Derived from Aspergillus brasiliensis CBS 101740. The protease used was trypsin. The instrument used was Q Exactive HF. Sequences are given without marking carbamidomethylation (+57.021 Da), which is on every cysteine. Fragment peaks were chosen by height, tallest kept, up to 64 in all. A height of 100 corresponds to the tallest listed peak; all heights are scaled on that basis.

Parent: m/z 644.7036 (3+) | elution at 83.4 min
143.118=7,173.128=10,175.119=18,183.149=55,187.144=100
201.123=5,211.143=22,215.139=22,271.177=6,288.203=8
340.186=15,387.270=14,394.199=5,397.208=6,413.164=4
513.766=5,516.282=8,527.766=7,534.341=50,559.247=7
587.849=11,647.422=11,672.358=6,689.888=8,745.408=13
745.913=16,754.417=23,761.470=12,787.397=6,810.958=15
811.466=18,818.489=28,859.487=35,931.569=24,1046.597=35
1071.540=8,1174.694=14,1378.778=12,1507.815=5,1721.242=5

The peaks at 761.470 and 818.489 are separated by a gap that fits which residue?
The residue matching the gap of 57.019 is glycine (G), residue mass 57.021.

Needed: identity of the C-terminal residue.
Arginine [R].

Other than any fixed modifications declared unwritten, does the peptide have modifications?
No, none.

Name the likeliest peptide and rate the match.
TLPLEGFKDLGNIFVLR (secure)

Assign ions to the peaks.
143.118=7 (none),173.128=10 (none),175.119=18 (y1),183.149=55 (LP-CO internal),187.144=100 (a2)
201.123=5 (none),211.143=22 (LP internal),215.139=22 (b2),271.177=6 (y2-NH3),288.203=8 (y2)
340.186=15 (PLE internal),387.270=14 (y3),394.199=5 (none),397.208=6 (PLEG internal),413.164=4 (none)
513.766=5 (none),516.282=8 (none),527.766=7 (none),534.341=50 (y4),559.247=7 (none)
587.849=11 (y10^2),647.422=11 (y5),672.358=6 (none),689.888=8 (y12^2),745.408=13 (y13-H2O^2)
745.913=16 (y13-NH3^2),754.417=23 (y13^2),761.470=12 (y6),787.397=6 (none),810.958=15 (y14^2)
811.466=18 (y14^2 M+1),818.489=28 (y7),859.487=35 (y15^2),931.569=24 (y8),1046.597=35 (y9)
1071.540=8 (none),1174.694=14 (y10),1378.778=12 (y12),1507.815=5 (y13),1721.242=5 (none)

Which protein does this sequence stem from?
Rieske domain-containing protein (ASPBRDRAFT_200894, A0A1L9U4J5), residues 238 to 254.

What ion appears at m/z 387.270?
At m/z 387.270: y3, corresponding to the last 3 residues (VLR), charge 1+.

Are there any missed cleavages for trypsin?
Number missed: 1, directly after K8.